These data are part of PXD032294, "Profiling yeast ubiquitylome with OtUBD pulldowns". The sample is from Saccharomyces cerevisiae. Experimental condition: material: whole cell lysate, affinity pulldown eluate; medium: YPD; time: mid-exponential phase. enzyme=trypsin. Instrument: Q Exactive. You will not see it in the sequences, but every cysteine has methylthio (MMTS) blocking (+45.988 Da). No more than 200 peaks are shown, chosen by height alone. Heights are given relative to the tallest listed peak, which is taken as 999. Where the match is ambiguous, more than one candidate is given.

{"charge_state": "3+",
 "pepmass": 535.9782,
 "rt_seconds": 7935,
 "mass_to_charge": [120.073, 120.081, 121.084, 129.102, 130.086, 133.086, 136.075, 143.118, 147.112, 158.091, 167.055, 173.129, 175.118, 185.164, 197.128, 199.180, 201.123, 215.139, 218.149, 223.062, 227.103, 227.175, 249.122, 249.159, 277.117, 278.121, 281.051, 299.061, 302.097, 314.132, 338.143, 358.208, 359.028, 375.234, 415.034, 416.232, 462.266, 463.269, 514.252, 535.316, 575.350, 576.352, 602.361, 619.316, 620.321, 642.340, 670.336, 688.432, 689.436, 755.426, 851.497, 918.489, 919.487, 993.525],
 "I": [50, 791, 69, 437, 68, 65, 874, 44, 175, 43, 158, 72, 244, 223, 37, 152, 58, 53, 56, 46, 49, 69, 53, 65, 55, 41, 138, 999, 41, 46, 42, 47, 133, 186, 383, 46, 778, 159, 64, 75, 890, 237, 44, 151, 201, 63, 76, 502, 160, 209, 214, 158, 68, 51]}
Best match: IKSPESLYLLSSLR 0.98
Modified residues: none
Formula: C73H124N18O22
Monoisotopic mass: 1604.9138 Da
Precursor mass error: -0.6 ppm
Protein match: Midasin (MDN1, Q12019)
Taxon: Saccharomyces cerevisiae
Residues whose order the peaks leave open: I1-S6, S12-L13
Annotation: {"136.08": "immonium Y", "158.09": "y1-NH3", "173.13": "internal SL-CO", "175.12": "y1", "199.18": "internal LL-CO", "201.12": "internal SL", "227.10": "internal PE", "227.18": "internal LL", "314.13": "internal SPE", "358.21": "y3-NH3", "375.23": "y3", "462.27": "y4", "463.27": "y4 isotope", "575.35": "y5", "576.35": "y5 isotope", "642.34": "b6", "688.43": "y6", "689.44": "y6 isotope", "755.43": "b7", "851.50": "y7", "918.49": "b8", "919.49": "b8 isotope"}